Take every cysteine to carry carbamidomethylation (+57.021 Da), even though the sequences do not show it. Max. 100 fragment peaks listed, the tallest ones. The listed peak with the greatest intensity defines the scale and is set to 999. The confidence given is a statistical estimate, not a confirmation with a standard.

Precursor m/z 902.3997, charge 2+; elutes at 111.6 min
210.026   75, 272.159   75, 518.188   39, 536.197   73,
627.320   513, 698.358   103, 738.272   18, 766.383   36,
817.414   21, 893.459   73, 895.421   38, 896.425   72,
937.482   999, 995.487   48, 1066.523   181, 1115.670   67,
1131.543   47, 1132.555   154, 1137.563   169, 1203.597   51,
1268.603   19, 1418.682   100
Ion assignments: 937.48 y11+; 627.32 y7+; 1066.52 y12+; 1137.56 y13+; 698.36 y8+; 536.20 b5+; 518.19 b5-H2O+; 1268.60 y14+; 738.27 b7+
Proposed peptide: DSFDAMAEPAAAPPSGGGR
ID confidence: good, 90%
Elemental formula: C75H114N22O28S | Monoisotopic mass: 1802.7894 Da | Precursor error: -2.5 ppm | Share of listed intensity explained: 71% | Bond coverage: 6 of 18 | From protein: Chromosomal replication initiator protein DnaA (dnaA, P0A116) | Order not fixed by the main ion series: D1-A5, P9-A11, P13-R19

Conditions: Biological source: Pseudomonas putida KT2440. Conditions of this sample: strain: PaW85 (KT2440 isogenic); material: whole cells; genotype: truA deletion; medium: M9 glucose + casamino acids; time: mid-log phase. The digest was prepared with trypsin. The instrument used was LTQ Orbitrap XL.